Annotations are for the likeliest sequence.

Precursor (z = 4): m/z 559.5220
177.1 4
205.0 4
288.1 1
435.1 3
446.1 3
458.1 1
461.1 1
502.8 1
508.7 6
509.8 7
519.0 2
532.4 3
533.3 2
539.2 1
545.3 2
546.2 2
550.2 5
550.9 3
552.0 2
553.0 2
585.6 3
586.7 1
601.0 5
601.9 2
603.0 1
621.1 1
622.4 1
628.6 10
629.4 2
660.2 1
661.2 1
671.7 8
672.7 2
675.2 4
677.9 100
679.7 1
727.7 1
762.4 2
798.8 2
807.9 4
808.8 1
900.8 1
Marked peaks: a2 = 177.1, b2 = 205.0, y3 = 435.1, y4 = 550.2, y15^3+ = 585.6, b16^3+ = 601.0, y16^3+ = 628.6, y17-H2O^3+ = 671.7, b14^2+ = 807.9
Putative peptide: GFFEVTHDVAHLTC[Carbamidomethyl]ADFLR
ID confidence: very high
Runners-up: n/a
Modified residues: carbamidomethylation on C14; Calculated monoisotopic mass: 2234.0579 Da; Precursor mass error: +0.5 ppm; Explained intensity: 22%; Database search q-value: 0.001; Neutral mass: 2234.059 Da

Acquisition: The protein sample was treated with trypsin for digestion. Peptide fragmentation: CID. Low-resolution MS/MS; allow 0.5 m/z on fragment masses.